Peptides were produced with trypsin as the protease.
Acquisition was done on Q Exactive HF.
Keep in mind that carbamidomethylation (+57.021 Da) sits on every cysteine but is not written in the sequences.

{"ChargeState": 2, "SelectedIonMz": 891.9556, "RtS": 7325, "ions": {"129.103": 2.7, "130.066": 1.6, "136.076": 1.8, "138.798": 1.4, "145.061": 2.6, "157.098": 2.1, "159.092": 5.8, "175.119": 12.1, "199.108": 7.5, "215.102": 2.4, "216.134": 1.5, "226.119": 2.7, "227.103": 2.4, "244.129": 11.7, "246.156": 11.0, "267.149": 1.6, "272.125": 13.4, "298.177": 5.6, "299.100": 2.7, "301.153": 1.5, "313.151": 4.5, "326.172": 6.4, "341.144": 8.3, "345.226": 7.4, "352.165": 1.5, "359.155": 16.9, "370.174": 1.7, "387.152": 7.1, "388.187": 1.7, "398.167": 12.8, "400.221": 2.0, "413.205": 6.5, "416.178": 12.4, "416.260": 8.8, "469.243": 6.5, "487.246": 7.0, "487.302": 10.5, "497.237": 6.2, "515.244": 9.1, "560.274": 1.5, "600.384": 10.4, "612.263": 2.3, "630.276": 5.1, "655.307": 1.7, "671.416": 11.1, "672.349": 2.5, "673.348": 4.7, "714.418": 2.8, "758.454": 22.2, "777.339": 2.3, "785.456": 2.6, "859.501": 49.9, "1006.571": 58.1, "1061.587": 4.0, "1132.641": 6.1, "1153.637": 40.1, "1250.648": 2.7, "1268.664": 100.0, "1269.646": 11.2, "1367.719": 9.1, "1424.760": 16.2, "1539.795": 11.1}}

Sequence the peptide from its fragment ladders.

The precursor has m/z 891.9556 and charge 2+, which gives a neutral mass of 1781.897 Da.

y-ion ladder, read starting at the C-terminus, from H2O plus a proton (19.018):
y1 175.119: +156.101 = R
y2 246.156: +71.037 = A
y3 345.226: +99.070 = V
y4 416.260: +71.034 = A
y5 487.302: +71.042 = A
y6 600.384: +113.082 = L/I
y7 671.416: +71.032 = A
y8 758.454: +87.038 = S
y9 859.501: +101.047 = T
y10 1006.571: +147.070 = F
y11 1153.637: +147.066 = F
y12 1268.664: +115.027 = D
y13 1367.719: +99.055 = V
y14 1424.760: +57.041 = G
y15 1539.795: +115.035 = D
What remains between the final y ion and the whole peptide (MH+)? 243.11 = possibly D + K, or G + W

The b-ion series, read from the N-terminus, with a start of 1.007 (one proton):
b2 145.061: +144.054 = possibly G + S
b3 244.129: +99.068 = V
b4 359.155: +115.026 = D
b5 416.178: +57.023 = G
b6 515.244: +99.066 = V
b7 630.276: +115.032 = D
b8 777.339: +147.063 = F

Putting the steps together: <144.054>VDGVDFFTSALAAVAR. This is not a full sequence. I and L are not distinguished.

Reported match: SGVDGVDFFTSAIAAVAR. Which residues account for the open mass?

SG weighs 144.053, for the gap of 144.054.
Calculated mass 1781.895 Da; observed 1781.897 Da.

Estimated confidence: high
Annotation:
int(GV-CO) 129.103
b2 145.061
int(GV) 157.098
y1 175.119
int(VD) 215.102
a3 216.134
b3-H2O 226.119
b3 244.129
y2 246.156
int(GVD) 272.125
b4-H2O 341.144
y3 345.226
b4 359.155
int(DGVD) 387.152
b5-H2O 398.167
b5 416.178
y4 416.260
y5 487.302
b6-H2O 497.237
b6 515.244
y6 600.384
b7-H2O 612.263
b7 630.276
y7 671.416
y8 758.454
b8 777.339
y9 859.501
y10 1006.571
y11 1153.637
y12-H2O 1250.648
y12 1268.664
y13 1367.719
y14 1424.760
y15 1539.795